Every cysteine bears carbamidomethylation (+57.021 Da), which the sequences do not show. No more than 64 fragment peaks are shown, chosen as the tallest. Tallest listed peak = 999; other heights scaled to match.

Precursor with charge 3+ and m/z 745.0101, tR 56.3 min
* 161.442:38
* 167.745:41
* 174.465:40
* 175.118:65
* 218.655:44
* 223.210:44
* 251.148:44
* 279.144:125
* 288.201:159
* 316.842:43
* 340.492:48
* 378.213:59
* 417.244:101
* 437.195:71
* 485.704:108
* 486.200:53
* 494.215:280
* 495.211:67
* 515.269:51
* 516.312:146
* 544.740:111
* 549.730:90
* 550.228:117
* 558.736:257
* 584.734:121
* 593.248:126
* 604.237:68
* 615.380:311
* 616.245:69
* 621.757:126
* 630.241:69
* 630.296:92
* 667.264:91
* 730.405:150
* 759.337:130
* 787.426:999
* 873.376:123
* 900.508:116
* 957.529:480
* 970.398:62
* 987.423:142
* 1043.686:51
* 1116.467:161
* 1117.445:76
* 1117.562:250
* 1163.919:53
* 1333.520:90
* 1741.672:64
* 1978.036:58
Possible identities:
1) [Formyl]-LHVHDENNECGIGDVVEIR (90%)
Theoretical neutral mass: 2232.0229 Da
Precursor error: -6.5 ppm
Share of listed intensity explained: 79%
Bonds covered: 17 of 18
Order taken from the database: L1-H2
Peak labels: {"175.12": "y1", "288.20": "y2", "417.24": "y3", "516.31": "y4", "615.38": "y5", "730.41": "y6", "787.43": "y7", "900.51": "y8", "957.53": "y9", "1117.56": "y10", "279.14": "b2", "378.21": "b3", "515.27": "b4", "630.30": "b5", "759.34": "b6", "873.38": "b7", "437.20": "b7++", "987.42": "b8", "494.22": "b8++", "1116.47": "b9", "558.74": "b9++", "1333.52": "b11", "667.26": "b11++", "970.40": "b8-NH3", "485.70": "b8-NH3++", "549.73": "b9-H2O++", "550.23": "b9-NH3++", "630.24": "b10-NH3++", "251.15": "a2"}

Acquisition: Digestion was done with trypsin. The peptide ions were fragmented by HCD; the mass spectrometer was Orbitrap Fusion Lumos.